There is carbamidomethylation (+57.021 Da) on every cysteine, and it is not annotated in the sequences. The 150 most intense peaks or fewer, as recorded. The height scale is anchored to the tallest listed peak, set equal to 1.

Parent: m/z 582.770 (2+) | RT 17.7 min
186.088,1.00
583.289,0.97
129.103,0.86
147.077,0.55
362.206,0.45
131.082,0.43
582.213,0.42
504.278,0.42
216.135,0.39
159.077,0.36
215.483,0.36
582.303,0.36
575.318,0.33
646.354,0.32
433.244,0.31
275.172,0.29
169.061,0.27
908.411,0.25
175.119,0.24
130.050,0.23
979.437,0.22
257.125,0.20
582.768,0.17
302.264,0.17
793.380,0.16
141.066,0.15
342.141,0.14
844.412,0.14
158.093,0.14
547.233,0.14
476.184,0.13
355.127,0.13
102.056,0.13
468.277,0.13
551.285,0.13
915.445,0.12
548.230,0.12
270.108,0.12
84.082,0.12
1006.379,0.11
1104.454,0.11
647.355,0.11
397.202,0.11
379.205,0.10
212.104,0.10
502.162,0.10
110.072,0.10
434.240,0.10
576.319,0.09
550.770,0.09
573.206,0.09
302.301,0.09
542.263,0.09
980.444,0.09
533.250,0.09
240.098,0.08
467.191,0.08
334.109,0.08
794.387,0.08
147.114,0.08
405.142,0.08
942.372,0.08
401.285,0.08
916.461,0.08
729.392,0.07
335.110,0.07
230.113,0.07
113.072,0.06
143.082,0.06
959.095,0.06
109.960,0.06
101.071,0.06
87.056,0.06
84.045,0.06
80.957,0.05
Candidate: ANADM[+15.9949]AAAASKQ
Certainty: 0.99
Chemical formula: C45H77N15O19S | Theoretical neutral mass: 1163.5241 Da | Intensity explained: 58% | Bonds covered: 10 of 11 | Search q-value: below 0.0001 | Order not shown by the fragments: A1-N2
Assigned peaks:
- b2, 186.088
- y1, 147.077
- y3, 362.206
- AS-28 internal, 131.082
- y5, 504.278
- SK internal, 216.135
- AS internal, 159.077
- y6, 575.318
- y7, 646.354
- y4, 433.244
- y2, 275.172
- b2-17, 169.061
- y9, 908.411
- y1-17, 130.050
- y10, 979.437
- b3, 257.125
- precursor(2+), 582.768
- y8, 793.380
- AS-18 internal, 141.066
- a2, 158.093
- b4-17, 355.127
- imm. K-17, 84.082
- y7 13C, 647.355
- y8(2+), 397.202
- AAS-18 internal, 212.104
- b5-17, 502.162
- y6 13C, 576.319
- precursor-64(2+), 550.770
- b6-17, 573.206
- y10 13C, 980.444
- b3-17, 240.098
- ADM[+15.9949] internal, 334.109
- y8 13C, 794.387
- ADM[+15.9949]A internal, 405.142
- y8-64, 729.392
- AAS internal, 230.113
- AA internal, 143.082
- imm. Q, 101.071
- imm. N, 87.056
- imm. Q-17, 84.045

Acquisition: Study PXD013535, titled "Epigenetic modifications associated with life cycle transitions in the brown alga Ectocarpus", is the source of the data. The sample was taken from Ectocarpus siliculosus. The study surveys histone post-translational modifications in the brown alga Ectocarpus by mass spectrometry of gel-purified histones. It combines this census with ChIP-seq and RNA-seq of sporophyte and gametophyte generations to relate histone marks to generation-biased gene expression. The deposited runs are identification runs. Recorded for this sample: strain: Ec32; material: histones from isolated nuclei; extract: acid-extracted histones, SDS-PAGE gel band, protease digest. The enzyme used for digestion was trypsin. Precursors were fragmented using HCD; instrument: Q Exactive HF-X.